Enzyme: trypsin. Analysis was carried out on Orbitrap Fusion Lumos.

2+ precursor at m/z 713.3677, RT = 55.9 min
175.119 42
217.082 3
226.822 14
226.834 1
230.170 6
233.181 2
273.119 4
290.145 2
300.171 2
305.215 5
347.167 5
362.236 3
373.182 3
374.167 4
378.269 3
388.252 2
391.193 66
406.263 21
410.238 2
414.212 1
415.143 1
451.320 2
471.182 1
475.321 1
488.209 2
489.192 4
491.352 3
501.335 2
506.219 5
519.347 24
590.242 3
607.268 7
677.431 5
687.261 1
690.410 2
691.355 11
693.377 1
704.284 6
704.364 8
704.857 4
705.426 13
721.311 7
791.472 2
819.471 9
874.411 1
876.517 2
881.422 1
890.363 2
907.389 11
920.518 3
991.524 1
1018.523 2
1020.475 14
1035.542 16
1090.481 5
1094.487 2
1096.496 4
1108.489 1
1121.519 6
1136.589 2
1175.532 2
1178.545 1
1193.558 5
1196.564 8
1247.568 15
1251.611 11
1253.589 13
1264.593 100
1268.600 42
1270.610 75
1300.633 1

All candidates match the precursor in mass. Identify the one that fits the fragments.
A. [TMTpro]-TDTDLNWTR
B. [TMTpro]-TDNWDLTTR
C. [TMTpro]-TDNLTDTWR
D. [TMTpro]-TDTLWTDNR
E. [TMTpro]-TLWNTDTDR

Answer: E

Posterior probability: 0.99
Fragment matches: 175.119 -> y1, 217.082 -> TD internal, 273.119 -> y2-NH3, 290.145 -> y2, 300.171 -> LW internal, 305.215 -> tag ion, 373.182 -> y3-H2O, 374.167 -> y3-NH3, 378.269 -> a1, 391.193 -> y3, 406.263 -> b1, 414.212 -> LWN internal, 488.209 -> y4-H2O, 489.192 -> y4-NH3, 491.352 -> a2, 501.335 -> b2-H2O, 506.219 -> y4, 519.347 -> b2, 590.242 -> y5-NH3, 607.268 -> y5, 677.431 -> a3, 704.284 -> y6-NH3, 704.364 -> p-H2O++, 704.857 -> p-NH3++, 705.426 -> b3, 721.311 -> y6, 791.472 -> a4, 819.471 -> b4, 890.363 -> y7-NH3, 907.389 -> y7, 920.518 -> b5, 1018.523 -> b6-NH3, 1020.475 -> y8, 1035.542 -> b6, 1136.589 -> b7, 1251.611 -> b8